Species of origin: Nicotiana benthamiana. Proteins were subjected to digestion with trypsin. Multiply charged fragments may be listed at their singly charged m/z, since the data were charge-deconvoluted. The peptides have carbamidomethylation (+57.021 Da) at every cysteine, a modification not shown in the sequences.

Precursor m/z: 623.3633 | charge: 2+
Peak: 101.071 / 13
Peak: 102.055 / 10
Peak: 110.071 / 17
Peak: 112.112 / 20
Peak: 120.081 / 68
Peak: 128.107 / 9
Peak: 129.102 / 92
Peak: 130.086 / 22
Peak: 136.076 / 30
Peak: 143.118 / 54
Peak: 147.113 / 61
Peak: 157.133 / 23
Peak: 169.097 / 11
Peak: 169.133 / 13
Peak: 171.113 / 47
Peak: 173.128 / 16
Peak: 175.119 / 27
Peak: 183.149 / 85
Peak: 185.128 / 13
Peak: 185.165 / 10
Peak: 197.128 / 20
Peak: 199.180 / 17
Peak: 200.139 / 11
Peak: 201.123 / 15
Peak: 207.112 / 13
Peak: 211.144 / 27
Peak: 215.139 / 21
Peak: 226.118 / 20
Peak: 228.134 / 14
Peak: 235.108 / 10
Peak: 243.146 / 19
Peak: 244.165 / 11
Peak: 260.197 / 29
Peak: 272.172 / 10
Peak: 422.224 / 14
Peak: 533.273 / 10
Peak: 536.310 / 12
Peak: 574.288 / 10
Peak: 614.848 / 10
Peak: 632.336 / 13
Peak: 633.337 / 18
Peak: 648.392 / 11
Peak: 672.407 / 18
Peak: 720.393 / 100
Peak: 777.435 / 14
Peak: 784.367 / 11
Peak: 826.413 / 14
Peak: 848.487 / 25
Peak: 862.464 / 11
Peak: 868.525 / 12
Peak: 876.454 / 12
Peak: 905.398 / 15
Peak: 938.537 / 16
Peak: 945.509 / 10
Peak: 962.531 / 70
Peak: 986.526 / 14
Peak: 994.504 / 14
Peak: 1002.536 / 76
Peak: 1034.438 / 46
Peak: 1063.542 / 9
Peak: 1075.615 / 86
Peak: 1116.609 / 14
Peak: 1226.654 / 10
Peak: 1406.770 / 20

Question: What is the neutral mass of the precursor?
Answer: Take the m/z, subtract 1.00728, multiply what remains by 2, and you get 1244.712 Da.

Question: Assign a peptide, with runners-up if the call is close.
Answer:
  AVINKPSFELK	99%

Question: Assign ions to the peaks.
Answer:
- Imm-E, 102.055
- Imm-F, 120.081
- y1-H2O, 129.102
- y1-NH3, 130.086
- a2, 143.118
- y1, 147.113
- b2, 171.113
- y2, 260.197
- y4, 536.310
- internal PSFEL, 574.288
- p-NH3²⁺, 614.848
- y6, 720.393
- y7, 848.487
- y8-NH3, 945.509
- y8, 962.531
- b9, 986.526
- y9, 1075.615

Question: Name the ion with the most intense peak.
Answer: m/z 720.393 is y6: the last 6 residues (PSFELK), charge 1+.

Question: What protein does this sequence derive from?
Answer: SURP and G-patch domain-containing protein 1-like protein (LOC104210440, A0A1U7UY20, Nicotiana sylvestris), residues 54 to 64; the same sequence is also encoded elsewhere (other genes: 1).